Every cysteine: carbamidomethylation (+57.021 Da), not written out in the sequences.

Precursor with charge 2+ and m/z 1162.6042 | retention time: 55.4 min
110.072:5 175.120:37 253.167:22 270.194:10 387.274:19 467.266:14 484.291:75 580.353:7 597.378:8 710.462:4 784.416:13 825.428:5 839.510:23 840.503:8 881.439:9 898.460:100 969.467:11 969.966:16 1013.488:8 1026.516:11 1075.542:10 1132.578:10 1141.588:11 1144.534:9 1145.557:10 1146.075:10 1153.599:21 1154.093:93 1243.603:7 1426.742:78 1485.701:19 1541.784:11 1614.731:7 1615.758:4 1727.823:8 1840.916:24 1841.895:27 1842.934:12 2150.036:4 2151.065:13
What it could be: {"IRVDILENQVMDNHMELVR": "99%"}
Modifications: none
Calculated monoisotopic mass: 2323.1777 Da
Mass error: +7.0 ppm
Taxon: Homo sapiens
Precursor neutral mass: 2323.194 Da
Order not shown by the fragments: I1-R2, V3-D4, N8-Q9, H14-E16, L17-V18
Peak labels:
m/z 110.072: H immonium
m/z 175.120: y1+
m/z 253.167: b2-NH3+
m/z 270.194: b2+
m/z 387.274: y3+
m/z 467.266: b4-NH3+
m/z 484.291: b4+
m/z 580.353: b5-NH3+
m/z 597.378: b5+
m/z 710.462: b6+
m/z 784.416: y6+
m/z 839.510: b7+
m/z 881.439: y7-NH3+
m/z 898.460: y7+
m/z 969.467: b16++
m/z 969.966: y16-NH3++
m/z 1013.488: y8+
m/z 1075.542: b18++
m/z 1144.534: y9+
m/z 1153.599: precursor-H2O++
m/z 1154.093: precursor-NH3++
m/z 1243.603: y10+
m/z 1426.742: b12+
m/z 1485.701: y12+
m/z 1614.731: y13+
m/z 1727.823: y14+
m/z 1840.916: y15+

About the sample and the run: Organism: Homo sapiens. For digestion, trypsin was used. The experiment used HCD for fragmentation.